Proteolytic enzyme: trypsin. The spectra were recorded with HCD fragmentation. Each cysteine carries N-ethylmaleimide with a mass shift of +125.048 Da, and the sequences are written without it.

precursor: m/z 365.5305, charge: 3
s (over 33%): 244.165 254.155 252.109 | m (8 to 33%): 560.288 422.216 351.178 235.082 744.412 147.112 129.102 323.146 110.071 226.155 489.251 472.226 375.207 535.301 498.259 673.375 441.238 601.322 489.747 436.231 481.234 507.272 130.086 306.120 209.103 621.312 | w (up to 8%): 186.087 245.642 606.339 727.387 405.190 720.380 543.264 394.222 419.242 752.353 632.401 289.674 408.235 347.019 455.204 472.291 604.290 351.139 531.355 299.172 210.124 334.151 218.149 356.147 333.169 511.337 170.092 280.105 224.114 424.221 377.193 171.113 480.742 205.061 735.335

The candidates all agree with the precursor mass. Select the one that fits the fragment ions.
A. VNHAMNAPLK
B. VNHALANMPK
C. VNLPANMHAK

B fits best.

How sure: 99%
Interpreted peaks: {"Imm-H": 110.071, "y1-H2O": 129.102, "y1-NH3": 130.086, "y1": 147.112, "internal AN": 186.087, "internal HA": 209.103, "internal NH-CO": 224.114, "y2-H2O": 226.155, "y2": 244.165, "internal NH": 252.109, "internal LAN": 299.172, "internal NHA": 323.146, "b3-H2O": 333.169, "b3-NH3": 334.151, "b3": 351.178, "y3": 375.207, "a4": 394.222, "b4-NH3": 405.190, "b4": 422.216, "internal NHAL": 436.231, "y8++": 441.238, "y4-NH3": 472.226, "y4": 489.251, "y9-NH3++": 489.747, "y9++": 498.259, "b5": 535.301, "y5-NH3": 543.264, "y5": 560.288, "b6": 606.339, "y6": 673.375, "b7": 720.380, "y7-NH3": 727.387, "y7": 744.412}